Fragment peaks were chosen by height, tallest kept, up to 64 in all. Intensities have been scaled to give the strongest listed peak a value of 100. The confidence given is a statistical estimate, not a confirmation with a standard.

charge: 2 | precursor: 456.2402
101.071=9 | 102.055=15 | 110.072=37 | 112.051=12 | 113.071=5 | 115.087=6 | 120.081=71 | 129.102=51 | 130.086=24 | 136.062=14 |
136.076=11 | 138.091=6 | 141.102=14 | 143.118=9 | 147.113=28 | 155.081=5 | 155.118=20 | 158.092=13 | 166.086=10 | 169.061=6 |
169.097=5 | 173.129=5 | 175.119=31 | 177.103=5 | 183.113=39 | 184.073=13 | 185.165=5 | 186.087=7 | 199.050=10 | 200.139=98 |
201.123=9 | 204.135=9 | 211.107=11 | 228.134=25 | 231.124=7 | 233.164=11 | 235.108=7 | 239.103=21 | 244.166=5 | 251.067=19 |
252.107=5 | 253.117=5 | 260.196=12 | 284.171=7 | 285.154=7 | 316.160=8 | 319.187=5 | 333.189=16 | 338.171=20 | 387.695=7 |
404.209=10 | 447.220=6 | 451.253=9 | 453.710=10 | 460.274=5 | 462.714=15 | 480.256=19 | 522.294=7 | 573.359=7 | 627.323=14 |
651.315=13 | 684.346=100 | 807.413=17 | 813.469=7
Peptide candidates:
#1 NLGFFGTR - 0.99
Formula: C42H62N12O11
Theoretical neutral mass: 910.4661 Da
Precursor error: -0.3 ppm
Explained intensity: 40%
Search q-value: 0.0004
Protein match: Uncharacterized protein (D9Q98_000755, A0A9D4TYN1)
Taxon: Chlorella vulgaris
Order not fixed by the main ion series: N1-L2, G6-T7
Assignments:
ion	m/z
y6	684.346
a2	200.139
F immonium	120.081
y1	175.119
b2	228.134
y4	480.256
y3	333.189
y5	627.323
y1-NH3	158.092
b2-NH3	211.107
y3-NH3	316.160
b3	285.154

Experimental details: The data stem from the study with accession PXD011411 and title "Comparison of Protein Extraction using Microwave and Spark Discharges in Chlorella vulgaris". Sample: Chlorella vulgaris. Enzymatic digestion was performed using trypsin. Spectra were acquired by HCD fragmentation; the instrument was Q Exactive.